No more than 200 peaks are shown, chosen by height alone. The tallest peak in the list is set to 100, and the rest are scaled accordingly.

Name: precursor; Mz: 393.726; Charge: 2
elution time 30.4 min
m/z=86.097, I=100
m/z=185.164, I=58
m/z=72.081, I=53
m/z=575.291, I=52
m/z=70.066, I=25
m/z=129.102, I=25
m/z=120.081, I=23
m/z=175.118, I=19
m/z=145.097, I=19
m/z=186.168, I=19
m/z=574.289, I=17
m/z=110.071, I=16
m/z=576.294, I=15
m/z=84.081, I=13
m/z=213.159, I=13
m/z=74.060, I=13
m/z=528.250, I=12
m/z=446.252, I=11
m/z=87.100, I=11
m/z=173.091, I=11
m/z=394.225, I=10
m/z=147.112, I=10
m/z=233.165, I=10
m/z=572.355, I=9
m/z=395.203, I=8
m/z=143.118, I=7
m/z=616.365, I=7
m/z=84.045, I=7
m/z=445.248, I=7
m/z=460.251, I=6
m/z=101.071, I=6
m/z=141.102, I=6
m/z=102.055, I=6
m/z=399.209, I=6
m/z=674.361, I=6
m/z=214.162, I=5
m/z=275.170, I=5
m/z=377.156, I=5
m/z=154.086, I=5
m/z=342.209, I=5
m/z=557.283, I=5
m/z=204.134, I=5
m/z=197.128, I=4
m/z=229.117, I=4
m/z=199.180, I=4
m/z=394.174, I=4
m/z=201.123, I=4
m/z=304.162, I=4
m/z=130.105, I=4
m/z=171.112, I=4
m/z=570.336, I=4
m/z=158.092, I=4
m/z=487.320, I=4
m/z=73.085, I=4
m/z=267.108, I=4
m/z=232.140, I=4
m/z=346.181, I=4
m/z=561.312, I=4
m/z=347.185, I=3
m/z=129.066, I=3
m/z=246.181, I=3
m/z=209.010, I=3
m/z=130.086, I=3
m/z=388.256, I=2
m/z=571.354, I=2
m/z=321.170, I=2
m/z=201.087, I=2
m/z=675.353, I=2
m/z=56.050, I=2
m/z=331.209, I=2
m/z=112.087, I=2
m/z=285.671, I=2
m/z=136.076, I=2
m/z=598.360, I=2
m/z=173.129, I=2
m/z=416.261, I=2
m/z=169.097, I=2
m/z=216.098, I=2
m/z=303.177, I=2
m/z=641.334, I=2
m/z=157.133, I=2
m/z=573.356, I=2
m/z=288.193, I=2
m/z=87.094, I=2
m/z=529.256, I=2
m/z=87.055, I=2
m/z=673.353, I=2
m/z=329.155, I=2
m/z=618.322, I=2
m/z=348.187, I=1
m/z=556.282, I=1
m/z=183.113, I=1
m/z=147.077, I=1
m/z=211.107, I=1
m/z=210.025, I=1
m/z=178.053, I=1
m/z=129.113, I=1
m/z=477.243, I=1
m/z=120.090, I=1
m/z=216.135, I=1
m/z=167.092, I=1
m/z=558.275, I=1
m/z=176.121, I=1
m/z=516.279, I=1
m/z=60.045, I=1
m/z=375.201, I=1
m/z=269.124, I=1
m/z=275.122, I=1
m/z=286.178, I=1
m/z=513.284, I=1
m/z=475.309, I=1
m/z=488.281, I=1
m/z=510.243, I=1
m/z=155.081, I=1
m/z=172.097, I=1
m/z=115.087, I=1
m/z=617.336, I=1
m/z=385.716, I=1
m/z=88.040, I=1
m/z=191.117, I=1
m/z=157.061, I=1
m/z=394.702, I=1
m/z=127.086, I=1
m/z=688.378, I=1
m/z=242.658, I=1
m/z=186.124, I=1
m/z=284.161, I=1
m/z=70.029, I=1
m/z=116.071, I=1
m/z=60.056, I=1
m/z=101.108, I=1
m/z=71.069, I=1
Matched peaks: 175.118 -> y1, 232.140 -> y2, 346.181 -> y3, 445.248 -> y4, 574.289 -> y5, 673.353 -> y6, 213.159 -> b2, 342.209 -> b3, 158.092 -> y1-NH3, 329.155 -> y3-NH3, 556.282 -> y5-H2O, 185.164 -> a2, 72.081 -> imm V, 84.045 -> imm E-H2O, 86.097 -> imm L/I, 87.055 -> imm N, 102.055 -> imm E, 112.087 -> imm R-NH3, 129.113 -> imm R, 73.085 -> imm V M+1, 87.100 -> imm L/I M+1, 176.121 -> y1 M+1, 186.168 -> a2 M+1
Top hit: LVEVNGR (near certain)
Formula: C33H59N11O11 | Calculated monoisotopic mass: 785.4396 Da | Explained intensity: 40% | Backbone bonds with an ion: 6 of 6 | Taxon: Amycolatopsis mediterranei | Order not shown by the fragments: none

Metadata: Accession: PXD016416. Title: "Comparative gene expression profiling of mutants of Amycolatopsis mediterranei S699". Sample: Amycolatopsis mediterranei S699. Sample details: material: cells. Proteins were subjected to digestion with trypsin. These spectra were measured on Q Exactive.